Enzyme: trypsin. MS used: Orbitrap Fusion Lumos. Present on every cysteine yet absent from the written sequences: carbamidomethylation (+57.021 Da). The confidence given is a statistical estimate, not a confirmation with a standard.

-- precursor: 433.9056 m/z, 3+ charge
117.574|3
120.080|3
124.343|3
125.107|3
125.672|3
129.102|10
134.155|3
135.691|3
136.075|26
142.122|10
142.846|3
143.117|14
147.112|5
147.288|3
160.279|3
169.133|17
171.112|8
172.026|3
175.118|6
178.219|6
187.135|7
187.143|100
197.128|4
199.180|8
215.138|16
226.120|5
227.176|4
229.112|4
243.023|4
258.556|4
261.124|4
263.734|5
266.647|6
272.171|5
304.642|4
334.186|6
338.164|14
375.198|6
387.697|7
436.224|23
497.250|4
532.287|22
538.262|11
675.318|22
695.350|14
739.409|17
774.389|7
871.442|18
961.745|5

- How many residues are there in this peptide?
  It contains 11 residues.

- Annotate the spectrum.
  {"147.112": "y1 +K", "375.198": "y3 +NN", "538.262": "y4 +Y", "675.318": "y5 +H", "338.164": "y5^2", "774.389": "y6 +V", "387.697": "y6^2", "871.442": "y7 +P", "436.224": "y7^2", "215.138": "b2 +TL", "129.102": "y1-H2O", "261.124": "y4-NH3^2", "197.128": "b2-H2O", "187.143": "a2", "199.180": "internal LL-CO", "227.176": "internal LL", "334.186": "internal PVH", "497.250": "internal PVHY", "136.075": "immonium Y"}

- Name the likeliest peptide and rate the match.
  TLLTPVHYNNK (secure, 99%)

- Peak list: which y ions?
  y1, y3, y4, y5, y6 and y7.